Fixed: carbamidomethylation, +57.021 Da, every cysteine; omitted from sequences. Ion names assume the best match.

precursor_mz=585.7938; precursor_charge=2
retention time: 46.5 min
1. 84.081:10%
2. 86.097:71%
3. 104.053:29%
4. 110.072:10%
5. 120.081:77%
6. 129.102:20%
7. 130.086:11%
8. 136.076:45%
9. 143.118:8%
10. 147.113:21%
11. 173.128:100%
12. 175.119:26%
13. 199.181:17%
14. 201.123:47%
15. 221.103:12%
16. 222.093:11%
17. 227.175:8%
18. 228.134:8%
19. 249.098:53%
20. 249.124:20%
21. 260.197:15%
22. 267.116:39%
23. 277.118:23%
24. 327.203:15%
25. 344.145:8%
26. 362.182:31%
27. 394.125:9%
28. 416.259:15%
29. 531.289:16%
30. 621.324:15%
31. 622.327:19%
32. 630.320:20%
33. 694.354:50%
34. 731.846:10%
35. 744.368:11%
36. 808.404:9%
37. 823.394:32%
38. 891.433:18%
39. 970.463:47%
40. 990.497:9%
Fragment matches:
a2	173.128
Imm-F	120.081
Imm-L/I	86.097
y5	694.354
b2	201.123
y7	970.463
Imm-Y	136.076
y6	823.394
y1	175.119
int(FE)	277.118
int(FE-CO)	249.124
y4	531.289
y3	416.259
Possible sequences:
* SLFEYDQLR: 0.99
Molecular formula: C53H79N13O17
Calculated monoisotopic mass: 1169.5717 Da
Error: +1.2 ppm
Intensity explained: 56%
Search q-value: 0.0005
From protein: Inositol polyphosphate-related phosphatase domain-containing protein (PSYICH_LOCUS587, A0A9P0CH28)
Residues: 210-218
Measured neutral mass: 1169.573 Da

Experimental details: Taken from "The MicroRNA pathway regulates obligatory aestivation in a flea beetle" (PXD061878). Source organism: Psylliodes chrysocephalus. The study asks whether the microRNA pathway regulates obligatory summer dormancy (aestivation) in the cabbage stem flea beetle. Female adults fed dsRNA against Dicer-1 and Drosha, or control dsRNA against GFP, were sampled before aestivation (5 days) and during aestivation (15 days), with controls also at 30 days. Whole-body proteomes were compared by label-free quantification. Sample details: material: whole body, adult females (pool of 4). Proteolysis: trypsin. Peptides were fragmented with HCD and the spectra were recorded on Q Exactive.